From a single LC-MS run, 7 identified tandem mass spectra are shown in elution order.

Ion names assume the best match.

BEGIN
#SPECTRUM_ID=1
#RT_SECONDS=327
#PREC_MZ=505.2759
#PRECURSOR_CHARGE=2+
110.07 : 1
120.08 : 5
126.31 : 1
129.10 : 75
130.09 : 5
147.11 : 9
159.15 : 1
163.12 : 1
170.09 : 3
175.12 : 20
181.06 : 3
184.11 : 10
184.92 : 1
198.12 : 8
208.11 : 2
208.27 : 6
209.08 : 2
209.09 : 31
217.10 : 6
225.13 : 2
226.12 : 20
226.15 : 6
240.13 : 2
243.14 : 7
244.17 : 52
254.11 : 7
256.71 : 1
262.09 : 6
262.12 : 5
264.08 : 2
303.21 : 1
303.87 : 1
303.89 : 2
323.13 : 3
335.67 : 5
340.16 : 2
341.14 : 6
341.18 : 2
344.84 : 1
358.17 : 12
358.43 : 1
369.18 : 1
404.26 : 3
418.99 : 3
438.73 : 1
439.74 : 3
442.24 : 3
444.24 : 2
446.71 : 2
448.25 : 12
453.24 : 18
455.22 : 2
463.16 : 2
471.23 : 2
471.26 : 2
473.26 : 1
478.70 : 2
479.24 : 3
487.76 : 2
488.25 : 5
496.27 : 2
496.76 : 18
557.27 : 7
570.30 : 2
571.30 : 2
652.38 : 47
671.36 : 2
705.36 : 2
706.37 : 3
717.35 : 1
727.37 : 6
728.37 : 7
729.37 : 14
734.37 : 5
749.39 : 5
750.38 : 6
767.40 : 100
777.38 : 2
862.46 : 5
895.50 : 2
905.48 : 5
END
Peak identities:
ion	m/z
F immonium	120.08
y1	175.12
b2-H2O	225.13
b2-NH3	226.12
b2	243.14
y2	303.21
b3-H2O	340.16
b3-NH3	341.14
b3	358.17
y3	404.26
y7-NH3^2	439.74
y7^2	448.25
prec-H2O^2	496.27
prec-NH3^2	496.76
y5	652.38
y6-H2O	749.39
y6-NH3	750.38
y6	767.40
y7	895.50
Top hit: NKDFTTKR
Confidence: 0.99
Competing matches: none found
Mass error: +2.0 ppm; Matched intensity: 42%; Backbone bonds with an ion: 6 of 7; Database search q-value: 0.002; From protein: Protein diaphanous homolog 2 (DIAPH2, O60879); Protein's organism: Homo sapiens; Neutral mass: 1008.537 Da

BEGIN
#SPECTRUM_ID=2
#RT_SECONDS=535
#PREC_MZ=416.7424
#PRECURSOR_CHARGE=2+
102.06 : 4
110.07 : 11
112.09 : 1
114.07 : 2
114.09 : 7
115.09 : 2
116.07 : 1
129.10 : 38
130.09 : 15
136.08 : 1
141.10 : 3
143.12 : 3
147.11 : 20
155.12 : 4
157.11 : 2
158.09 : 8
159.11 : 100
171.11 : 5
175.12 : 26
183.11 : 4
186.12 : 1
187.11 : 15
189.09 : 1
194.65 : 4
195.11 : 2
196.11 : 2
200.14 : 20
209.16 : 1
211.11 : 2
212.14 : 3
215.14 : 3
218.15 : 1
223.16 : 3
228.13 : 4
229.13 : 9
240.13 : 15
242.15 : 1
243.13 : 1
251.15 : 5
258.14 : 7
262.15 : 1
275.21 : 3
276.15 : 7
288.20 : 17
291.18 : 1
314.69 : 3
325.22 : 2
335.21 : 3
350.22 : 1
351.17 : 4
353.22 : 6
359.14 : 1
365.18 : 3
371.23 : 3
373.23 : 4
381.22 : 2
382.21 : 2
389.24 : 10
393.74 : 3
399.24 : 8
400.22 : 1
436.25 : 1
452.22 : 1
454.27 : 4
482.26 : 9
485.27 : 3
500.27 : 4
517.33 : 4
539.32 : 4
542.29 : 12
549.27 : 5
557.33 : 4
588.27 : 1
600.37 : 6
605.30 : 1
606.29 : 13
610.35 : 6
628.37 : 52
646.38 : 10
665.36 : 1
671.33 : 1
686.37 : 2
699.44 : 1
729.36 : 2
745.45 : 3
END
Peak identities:
ion	m/z
E immonium	102.06
y1-H2O	129.10
y1-NH3	130.09
y1	147.11
a2	159.11
b2	187.11
IE-CO internal	215.14
IE internal	243.13
y2-H2O	258.14
y2	276.15
y5-H2O^2	314.69
y3-H2O	371.23
y6^2	373.23
y3	389.24
EKIE internal	500.27
y4	517.33
b5-H2O	539.32
b5	557.33
y5-H2O	628.37
y5	646.38
b6	686.37
y6	745.45
Top hit: SVEKIEK
Confidence: 0.99
Competing matches: none found
Mass error: +0.1 ppm; Matched intensity: 52%; Backbone bonds with an ion: 6 of 6; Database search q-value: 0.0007; From protein: Conserved oligomeric Golgi complex subunit 2 (COG2, Q14746); Protein's organism: Homo sapiens; Neutral mass: 831.470 Da

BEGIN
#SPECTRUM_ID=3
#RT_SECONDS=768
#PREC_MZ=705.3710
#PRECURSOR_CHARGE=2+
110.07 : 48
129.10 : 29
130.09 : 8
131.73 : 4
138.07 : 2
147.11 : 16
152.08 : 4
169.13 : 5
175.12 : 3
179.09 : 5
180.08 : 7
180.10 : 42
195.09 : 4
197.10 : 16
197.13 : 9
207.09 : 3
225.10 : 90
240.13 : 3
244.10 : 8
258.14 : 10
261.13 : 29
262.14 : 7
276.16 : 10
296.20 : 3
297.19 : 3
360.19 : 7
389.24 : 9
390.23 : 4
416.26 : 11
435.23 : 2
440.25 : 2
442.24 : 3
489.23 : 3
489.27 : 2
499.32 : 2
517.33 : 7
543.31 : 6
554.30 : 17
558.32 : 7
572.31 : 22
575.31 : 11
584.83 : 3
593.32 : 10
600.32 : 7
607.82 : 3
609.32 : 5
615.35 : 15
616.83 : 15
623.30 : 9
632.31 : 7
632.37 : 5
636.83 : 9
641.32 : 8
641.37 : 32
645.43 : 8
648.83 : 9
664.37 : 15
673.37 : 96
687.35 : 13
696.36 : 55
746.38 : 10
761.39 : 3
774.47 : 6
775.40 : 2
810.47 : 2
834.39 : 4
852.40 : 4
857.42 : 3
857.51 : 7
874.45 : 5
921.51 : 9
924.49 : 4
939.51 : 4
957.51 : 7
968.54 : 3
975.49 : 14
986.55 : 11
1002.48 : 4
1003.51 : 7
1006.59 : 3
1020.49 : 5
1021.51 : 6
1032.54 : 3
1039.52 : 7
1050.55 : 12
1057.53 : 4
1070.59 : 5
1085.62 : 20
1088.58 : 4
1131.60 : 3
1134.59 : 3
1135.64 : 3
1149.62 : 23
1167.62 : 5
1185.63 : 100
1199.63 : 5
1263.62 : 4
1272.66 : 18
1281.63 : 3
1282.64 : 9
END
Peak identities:
ion	m/z
y1-H2O	129.10
y1-NH3	130.09
y1	147.11
b2-CH4SO	197.13
y2-H2O	258.14
b2	261.13
y2	276.16
b3-CH4SO	296.20
b3	360.19
y3	389.24
y4-H2O	499.32
y4	517.33
y9-CH4SO^2	543.31
y9^2	575.31
y10-CH4SO^2	616.83
b10^2	632.31
y5	645.43
y10^2	648.83
prec-CH4SO^2	673.37
y6	774.47
y7-CH4SO	857.51
y7	921.51
b8-CH4SO	957.51
y8-CH4SO	986.55
b8	1021.51
y8-H2O	1032.54
y8	1050.55
b9-CH4SO	1070.59
y9-CH4SO	1085.62
y9-H2O	1131.60
b9	1134.59
y9	1149.62
b10-CH4SO	1199.63
b10	1263.62
Top hit: LM[+15.9949]VEM[+15.9949]EKKLEK
Confidence: 0.99
Competing matches: none found
Mass error: -2.2 ppm; Matched intensity: 36%; Backbone bonds with an ion: 10 of 10; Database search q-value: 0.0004; From protein: Creatine kinase M-type (CKM, P06732); Protein's organism: Homo sapiens; Neutral mass: 1408.727 Da

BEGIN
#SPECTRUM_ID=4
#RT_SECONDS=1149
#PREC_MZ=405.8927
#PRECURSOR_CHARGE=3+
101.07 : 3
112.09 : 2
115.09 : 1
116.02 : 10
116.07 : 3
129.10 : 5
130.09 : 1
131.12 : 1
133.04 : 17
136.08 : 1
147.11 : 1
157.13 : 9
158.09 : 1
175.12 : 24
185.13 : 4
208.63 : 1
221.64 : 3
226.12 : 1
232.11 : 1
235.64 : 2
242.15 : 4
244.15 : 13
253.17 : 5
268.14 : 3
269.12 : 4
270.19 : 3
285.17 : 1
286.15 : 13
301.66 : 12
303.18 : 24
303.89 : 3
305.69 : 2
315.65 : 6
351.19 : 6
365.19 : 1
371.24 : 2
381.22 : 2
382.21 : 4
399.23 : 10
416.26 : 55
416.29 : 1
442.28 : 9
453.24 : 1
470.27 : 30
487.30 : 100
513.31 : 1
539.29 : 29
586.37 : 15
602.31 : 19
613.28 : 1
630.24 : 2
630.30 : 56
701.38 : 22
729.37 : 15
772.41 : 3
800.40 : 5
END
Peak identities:
ion	m/z
Q immonium	101.07
R-NH3 immonium	112.09
C(cam) immonium	133.04
AL-CO internal	157.13
y1-NH3	158.09
y1	175.12
AL internal	185.13
y3^2	208.63
b4^2	235.64
LQ internal	242.15
y4^2	244.15
b2-NH3	253.17
b2	270.19
y2-H2O	285.17
y2-NH3	286.15
y2	303.18
b5^2	315.65
b6^2	365.19
a3	371.24
b3-H2O	381.22
b3-NH3	382.21
b3	399.23
y3	416.26
a4	442.28
b4-NH3	453.24
b4	470.27
y4	487.30
y5	586.37
a5	602.31
b5-NH3	613.28
b5	630.30
a6	701.38
b6	729.37
a7	772.41
b7	800.40
Top hit: LREAC[+57.0215]VALQR
Confidence: 0.99
Competing matches: none found
Mass error: +0.7 ppm; Matched intensity: 84%; Backbone bonds with an ion: 8 of 9; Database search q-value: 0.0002; From protein: KN motif and ankyrin repeat domain-containing protein 3 (KANK3, Q6NY19); Protein's organism: Homo sapiens; Neutral mass: 1214.656 Da

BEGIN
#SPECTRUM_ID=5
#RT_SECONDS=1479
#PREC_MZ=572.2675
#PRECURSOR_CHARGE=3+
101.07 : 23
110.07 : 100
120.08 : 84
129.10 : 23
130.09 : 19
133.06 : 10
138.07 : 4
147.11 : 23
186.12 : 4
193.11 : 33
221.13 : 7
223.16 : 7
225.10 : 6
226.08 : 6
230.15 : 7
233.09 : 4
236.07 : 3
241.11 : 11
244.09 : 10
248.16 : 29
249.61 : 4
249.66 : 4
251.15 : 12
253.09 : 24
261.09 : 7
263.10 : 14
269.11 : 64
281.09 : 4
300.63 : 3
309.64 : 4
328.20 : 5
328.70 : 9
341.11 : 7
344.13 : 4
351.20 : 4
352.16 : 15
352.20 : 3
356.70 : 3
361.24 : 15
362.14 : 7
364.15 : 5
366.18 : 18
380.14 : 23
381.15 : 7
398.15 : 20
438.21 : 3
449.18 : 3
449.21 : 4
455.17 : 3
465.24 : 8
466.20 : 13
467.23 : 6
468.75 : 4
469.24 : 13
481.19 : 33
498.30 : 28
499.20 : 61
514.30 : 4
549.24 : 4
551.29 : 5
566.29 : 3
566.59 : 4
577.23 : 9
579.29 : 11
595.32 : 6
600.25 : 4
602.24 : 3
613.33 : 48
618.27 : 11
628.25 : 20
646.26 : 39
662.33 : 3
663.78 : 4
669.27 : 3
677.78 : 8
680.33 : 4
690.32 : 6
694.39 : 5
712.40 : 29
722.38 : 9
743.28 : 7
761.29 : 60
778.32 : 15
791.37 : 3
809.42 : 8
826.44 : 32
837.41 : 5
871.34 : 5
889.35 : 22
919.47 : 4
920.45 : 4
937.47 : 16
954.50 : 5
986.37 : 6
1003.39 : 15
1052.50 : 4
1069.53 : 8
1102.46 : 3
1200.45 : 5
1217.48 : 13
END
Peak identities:
ion	m/z
Q immonium	101.07
H immonium	110.07
F immonium	120.08
y1-H2O	129.10
y1-NH3	130.09
y1	147.11
HI-CO internal	223.16
DH-CO internal	225.10
y2-H2O	230.15
ME-CO internal	233.09
a2	241.11
DQ internal	244.09
y2	248.16
y4^2	249.66
HI internal	251.15
DH internal	253.09
ME internal	261.09
FD internal	263.10
b2	269.11
MET-H2O internal	344.13
VDH internal	352.16
HIT internal	352.20
y6^2	356.70
y3	361.24
MET internal	362.14
TFD internal	364.15
DHI internal	366.18
b3-H2O	380.14
b6^2	381.15
b3	398.15
VDHI internal	465.24
NVDH internal	466.20
DHIT internal	467.23
y8-H2O^2	468.75
y8-NH3^2	469.24
b4-H2O	481.19
y4	498.30
b4	499.20
prec-NH3^3	566.59
y5-H2O	595.32
y5	613.33
a5	618.27
b5-H2O	628.25
b5	646.26
b11-NH3^2	669.27
b11^2	677.78
y6-H2O	694.39
y6	712.40
b6-H2O	743.28
b6	761.29
y7-NH3	809.42
y7	826.44
b7-H2O	871.34
b7	889.35
y8-NH3	937.47
y8	954.50
b8-NH3	986.37
b8	1003.39
y9-NH3	1052.50
y9	1069.53
b9	1102.46
b10-NH3	1200.45
b10	1217.48
Top hit: HMETFDQNVDHITK
Confidence: 0.99
Competing matches: none found
Mass error: +1.5 ppm; Matched intensity: 84%; Backbone bonds with an ion: 12 of 13; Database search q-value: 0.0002; From protein: Dystrophin (DMD, P11532); Protein's organism: Homo sapiens; Neutral mass: 1713.781 Da

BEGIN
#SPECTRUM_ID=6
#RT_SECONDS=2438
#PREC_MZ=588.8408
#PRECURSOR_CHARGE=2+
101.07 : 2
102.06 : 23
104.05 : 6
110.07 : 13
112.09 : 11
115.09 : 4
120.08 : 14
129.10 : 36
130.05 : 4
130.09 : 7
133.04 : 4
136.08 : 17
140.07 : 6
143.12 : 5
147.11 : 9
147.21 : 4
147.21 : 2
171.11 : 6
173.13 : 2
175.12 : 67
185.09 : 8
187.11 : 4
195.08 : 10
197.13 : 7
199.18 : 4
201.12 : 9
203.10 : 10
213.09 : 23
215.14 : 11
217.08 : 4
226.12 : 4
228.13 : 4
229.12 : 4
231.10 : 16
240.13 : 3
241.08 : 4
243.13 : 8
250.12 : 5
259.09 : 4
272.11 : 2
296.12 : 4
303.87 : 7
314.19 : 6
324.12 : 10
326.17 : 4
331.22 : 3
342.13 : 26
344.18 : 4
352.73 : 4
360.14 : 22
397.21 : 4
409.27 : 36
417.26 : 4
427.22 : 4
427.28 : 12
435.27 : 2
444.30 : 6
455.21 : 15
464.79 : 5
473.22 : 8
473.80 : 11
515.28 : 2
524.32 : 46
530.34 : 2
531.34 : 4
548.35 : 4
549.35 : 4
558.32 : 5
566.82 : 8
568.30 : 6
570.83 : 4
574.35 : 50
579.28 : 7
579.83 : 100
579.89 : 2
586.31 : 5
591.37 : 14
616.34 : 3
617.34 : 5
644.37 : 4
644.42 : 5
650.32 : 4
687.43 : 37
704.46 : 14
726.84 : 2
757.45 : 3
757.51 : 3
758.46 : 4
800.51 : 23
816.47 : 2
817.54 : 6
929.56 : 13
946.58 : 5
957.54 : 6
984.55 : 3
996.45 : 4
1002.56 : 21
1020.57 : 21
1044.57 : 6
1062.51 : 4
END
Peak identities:
ion	m/z
a1	102.06
R-NH3 immonium	112.09
F immonium	120.08
y1	175.12
a2	203.10
b2-H2O	213.09
EL-CO internal	215.14
b2	231.10
EL internal	243.13
y2-NH3	314.19
TEL-H2O internal	326.17
y2	331.22
b3-H2O	342.13
TEL internal	344.18
y5^2	352.73
b3	360.14
y6^2	409.27
FLR internal	417.26
y3-NH3	427.28
y3	444.30
b4-H2O	455.21
y7-H2O^2	464.79
b4	473.22
y7^2	473.80
y8^2	524.32
LFLR internal	530.34
b5-H2O	568.30
y4-NH3	574.35
prec-H2O^2	579.83
b5	586.31
y4	591.37
y5-NH3	687.43
y5	704.46
y6-NH3	800.51
y6	817.54
y7-NH3	929.56
y7	946.58
b8-H2O	984.55
b8	1002.56
Top hit: ETELLFLRR
Confidence: 0.99
Competing matches: none found
Mass error: +0.7 ppm; Matched intensity: 67%; Backbone bonds with an ion: 8 of 8; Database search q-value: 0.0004; From protein: Obscurin-like protein 1 (OBSL1, O75147); Protein's organism: Homo sapiens; Neutral mass: 1175.667 Da

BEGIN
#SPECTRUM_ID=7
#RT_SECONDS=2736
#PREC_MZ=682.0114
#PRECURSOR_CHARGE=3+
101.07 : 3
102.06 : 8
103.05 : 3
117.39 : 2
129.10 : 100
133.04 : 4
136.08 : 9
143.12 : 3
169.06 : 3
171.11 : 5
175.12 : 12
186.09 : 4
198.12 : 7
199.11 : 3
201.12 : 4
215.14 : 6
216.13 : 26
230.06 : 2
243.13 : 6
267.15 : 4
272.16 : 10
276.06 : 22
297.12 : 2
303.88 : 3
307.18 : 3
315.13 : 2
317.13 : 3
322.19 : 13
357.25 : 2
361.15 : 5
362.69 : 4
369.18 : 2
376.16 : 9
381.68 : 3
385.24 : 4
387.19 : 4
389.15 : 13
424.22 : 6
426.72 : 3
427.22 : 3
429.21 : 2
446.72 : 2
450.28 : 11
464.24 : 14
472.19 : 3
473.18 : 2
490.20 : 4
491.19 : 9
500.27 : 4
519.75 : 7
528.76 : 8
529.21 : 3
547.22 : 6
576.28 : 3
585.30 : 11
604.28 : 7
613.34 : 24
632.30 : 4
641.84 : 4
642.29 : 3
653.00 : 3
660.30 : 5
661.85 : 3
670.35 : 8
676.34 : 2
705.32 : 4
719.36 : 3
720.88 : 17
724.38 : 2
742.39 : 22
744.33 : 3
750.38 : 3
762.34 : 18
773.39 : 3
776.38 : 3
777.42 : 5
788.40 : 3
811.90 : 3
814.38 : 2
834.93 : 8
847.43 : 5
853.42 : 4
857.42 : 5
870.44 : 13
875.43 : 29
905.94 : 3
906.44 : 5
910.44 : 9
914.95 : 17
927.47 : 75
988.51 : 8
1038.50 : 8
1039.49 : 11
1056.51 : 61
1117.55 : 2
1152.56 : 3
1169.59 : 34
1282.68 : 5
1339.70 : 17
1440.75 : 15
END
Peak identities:
ion	m/z
Q immonium	101.07
E immonium	102.06
C(cam) immonium	133.04
Y immonium	136.08
GL-CO internal	143.12
GL internal	171.11
y1	175.12
GQ internal	186.09
b2-H2O	198.12
b2-NH3	199.11
IT internal	215.14
b2	216.13
LE internal	243.13
ITG internal	272.16
C[+57.0215]D internal	276.06
EGQ-H2O internal	297.12
y4^2	307.18
EGQ internal	315.13
y2	322.19
y5-H2O^2	362.69
b3	376.16
b7^2	381.68
ITGL internal	385.24
DITG internal	387.19
C[+57.0215]DI internal	389.15
y6-H2O^2	426.72
y6-NH3^2	427.22
b8-H2O^2	429.21
y3	450.28
y7^2	464.24
b4-H2O	473.18
C[+57.0215]DIT internal	490.20
b4	491.19
y8-H2O^2	519.75
y8^2	528.76
a5	576.28
y9^2	585.30
b5	604.28
y4	613.34
y10^2	641.84
y16^3	653.00
y11^2	670.35
b6	705.32
y12^2	720.88
y5-H2O	724.38
y5	742.39
b7-H2O	744.33
b7	762.34
y13^2	777.42
y14^2	834.93
a8	847.43
y6-NH3	853.42
b8-H2O	857.42
y6	870.44
b8	875.43
y15-H2O^2	905.94
y15-H2O^2 13C	906.44
y7-NH3	910.44
y15^2	914.95
y7	927.47
b9	988.51
y8-H2O	1038.50
y8-NH3	1039.49
y8	1056.51
b10	1117.55
y9-NH3	1152.56
y9	1169.59
y10	1282.68
y11	1339.70
y12	1440.75
Top hit: SKC[+57.0215]DITGLLEGQEYKFR
Confidence: 0.99
Competing matches: none found
Mass error: +1.4 ppm; Matched intensity: 79%; Backbone bonds with an ion: 16 of 16; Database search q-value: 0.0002; From protein: Titin (TTN, Q8WZ42); Protein's organism: Homo sapiens; Neutral mass: 2043.012 Da

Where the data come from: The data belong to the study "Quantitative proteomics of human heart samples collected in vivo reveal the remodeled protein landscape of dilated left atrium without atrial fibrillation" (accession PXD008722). Organism: Homo sapiens. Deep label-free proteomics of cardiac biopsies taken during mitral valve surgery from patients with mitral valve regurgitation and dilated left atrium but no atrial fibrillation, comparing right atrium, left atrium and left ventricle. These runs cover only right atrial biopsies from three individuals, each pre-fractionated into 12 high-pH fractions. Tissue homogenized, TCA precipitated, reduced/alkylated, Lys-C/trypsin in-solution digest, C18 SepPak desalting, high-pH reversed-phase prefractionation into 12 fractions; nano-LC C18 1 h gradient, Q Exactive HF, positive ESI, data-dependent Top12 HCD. Conditions of this sample: material: right atrium biopsy; clinical group: mitral valve regurgitation; fraction: 11. The proteins were cleaved with trypsin. Fragmentation type: HCD.